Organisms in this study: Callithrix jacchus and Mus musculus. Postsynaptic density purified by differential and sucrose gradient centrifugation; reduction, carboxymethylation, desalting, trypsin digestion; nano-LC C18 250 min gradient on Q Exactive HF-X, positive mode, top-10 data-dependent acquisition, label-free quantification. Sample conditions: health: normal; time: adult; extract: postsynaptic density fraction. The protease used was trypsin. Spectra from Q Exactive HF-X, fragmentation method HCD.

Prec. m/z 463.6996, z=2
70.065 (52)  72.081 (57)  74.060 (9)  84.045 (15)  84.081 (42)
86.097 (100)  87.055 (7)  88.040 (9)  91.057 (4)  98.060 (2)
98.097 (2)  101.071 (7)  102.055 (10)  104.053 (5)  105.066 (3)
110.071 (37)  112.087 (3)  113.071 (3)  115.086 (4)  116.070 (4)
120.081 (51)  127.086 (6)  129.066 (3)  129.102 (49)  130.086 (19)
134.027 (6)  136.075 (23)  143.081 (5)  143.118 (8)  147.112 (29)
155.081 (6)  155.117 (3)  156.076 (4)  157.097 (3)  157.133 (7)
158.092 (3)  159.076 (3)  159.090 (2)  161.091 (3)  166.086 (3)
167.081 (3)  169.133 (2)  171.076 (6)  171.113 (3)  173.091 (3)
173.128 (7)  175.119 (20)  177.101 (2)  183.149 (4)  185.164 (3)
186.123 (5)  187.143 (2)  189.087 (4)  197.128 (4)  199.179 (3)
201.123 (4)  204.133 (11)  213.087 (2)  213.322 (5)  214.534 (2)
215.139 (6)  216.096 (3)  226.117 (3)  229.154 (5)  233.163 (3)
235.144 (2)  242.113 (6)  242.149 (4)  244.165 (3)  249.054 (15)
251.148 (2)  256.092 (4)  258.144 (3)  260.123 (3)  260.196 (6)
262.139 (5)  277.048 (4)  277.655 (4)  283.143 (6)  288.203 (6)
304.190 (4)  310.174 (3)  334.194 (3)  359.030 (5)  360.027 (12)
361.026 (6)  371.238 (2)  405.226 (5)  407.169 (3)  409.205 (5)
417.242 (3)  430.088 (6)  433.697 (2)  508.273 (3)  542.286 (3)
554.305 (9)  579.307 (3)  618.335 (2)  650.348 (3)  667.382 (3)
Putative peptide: DC(cm)AAVFDK
ID confidence: confident, 99%
Close rivals: none in contention
Mods: carboxymethylation on C2; Matched intensity: 34%; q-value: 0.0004; Measured neutral mass: 925.385 Da
Annotation:
- immonium V, 72.081
- immonium K-NH3, 84.081
- a1, 88.040
- immonium F, 120.081
- y1-H2O, 129.102
- y1-NH3, 130.086
- y1, 147.112
- internal AAV, 242.149
- a2, 249.054
- y2, 262.139
- b2, 277.048
- y3, 409.205
- y4, 508.273
- y5, 579.307
- y6, 650.348